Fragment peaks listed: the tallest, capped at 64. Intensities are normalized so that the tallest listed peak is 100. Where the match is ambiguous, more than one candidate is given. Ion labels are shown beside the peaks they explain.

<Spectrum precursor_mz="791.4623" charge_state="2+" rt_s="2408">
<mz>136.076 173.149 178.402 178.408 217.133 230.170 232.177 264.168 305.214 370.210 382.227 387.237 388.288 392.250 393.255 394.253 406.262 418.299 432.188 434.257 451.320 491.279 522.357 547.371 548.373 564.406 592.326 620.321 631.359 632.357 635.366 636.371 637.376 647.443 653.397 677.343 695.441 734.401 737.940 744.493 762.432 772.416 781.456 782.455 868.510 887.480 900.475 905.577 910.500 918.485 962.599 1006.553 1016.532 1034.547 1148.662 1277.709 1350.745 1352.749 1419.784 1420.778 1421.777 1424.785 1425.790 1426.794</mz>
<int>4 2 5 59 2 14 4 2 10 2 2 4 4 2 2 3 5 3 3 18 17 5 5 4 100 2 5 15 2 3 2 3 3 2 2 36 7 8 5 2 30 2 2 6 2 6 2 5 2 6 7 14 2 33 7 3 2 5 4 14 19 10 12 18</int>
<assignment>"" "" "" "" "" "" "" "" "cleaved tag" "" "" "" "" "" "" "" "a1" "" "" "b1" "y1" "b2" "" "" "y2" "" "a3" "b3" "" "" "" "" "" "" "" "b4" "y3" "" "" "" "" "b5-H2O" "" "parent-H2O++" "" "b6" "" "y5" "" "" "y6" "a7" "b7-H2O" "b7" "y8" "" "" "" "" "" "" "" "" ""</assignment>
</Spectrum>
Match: [TMTpro]-EGEGLPFPK[TMTpro]
Confidence in the match: very high
Runners-up: n/a
Chemical formula: C61[13C]14H118N12[15N]4O20 | Mass error: +2.6 ppm | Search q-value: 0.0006 | Protein: DBF4-type zinc finger-containing protein 2 (ZDBF2, Q9HCK1) | Residues: 2021-2029 | Taxon: Homo sapiens | Order not shown by the fragments: L5-P6

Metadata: Sample organism: Homo sapiens. Digested with trypsin. Mass spectrometer: Orbitrap Fusion Lumos. Fragmentation method: HCD.